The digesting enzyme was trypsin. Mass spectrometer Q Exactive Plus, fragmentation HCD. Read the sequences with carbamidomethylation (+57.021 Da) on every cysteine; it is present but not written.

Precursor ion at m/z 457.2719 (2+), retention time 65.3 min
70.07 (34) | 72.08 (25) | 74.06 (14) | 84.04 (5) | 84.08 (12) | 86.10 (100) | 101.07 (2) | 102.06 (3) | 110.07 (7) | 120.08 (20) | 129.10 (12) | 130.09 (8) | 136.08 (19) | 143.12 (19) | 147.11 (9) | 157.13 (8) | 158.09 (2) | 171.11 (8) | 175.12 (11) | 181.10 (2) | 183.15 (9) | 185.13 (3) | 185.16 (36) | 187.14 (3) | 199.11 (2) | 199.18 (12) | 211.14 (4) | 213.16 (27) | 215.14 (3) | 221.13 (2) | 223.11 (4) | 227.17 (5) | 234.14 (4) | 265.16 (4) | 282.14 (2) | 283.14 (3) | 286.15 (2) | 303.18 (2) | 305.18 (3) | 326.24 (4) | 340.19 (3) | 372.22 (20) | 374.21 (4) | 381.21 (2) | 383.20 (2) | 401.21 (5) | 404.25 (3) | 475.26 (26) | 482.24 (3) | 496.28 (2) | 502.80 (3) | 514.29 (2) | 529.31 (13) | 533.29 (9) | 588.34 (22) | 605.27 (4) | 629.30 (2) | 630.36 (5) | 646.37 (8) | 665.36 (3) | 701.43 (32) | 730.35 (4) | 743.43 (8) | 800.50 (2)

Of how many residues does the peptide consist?
Residue count: 9.

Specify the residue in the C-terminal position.
Residue: lysine (K).

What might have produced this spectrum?
GLPLEVSAK (0.98)

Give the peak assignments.
70.07	imm(P)
72.08	imm(V)
84.04	imm(E-H2O)
84.08	imm(K-NH3)
86.10	imm(L/I)
102.06	imm(E)
129.10	y1-H2O
130.09	y1-NH3
143.12	a2
147.11	y1
171.11	b2
305.18	y3
340.19	int(PLE)
372.22	y7²⁺
404.25	y4
533.29	y5
646.37	y6
743.43	y7
Probably mixed in: LVIITAGAR/2 at m/z 457.30, with y1 175.12, b2 213.16, y3 303.18, b3 326.24, y4 374.21, y5 475.26, y6 588.34, y7 701.43, y8 800.50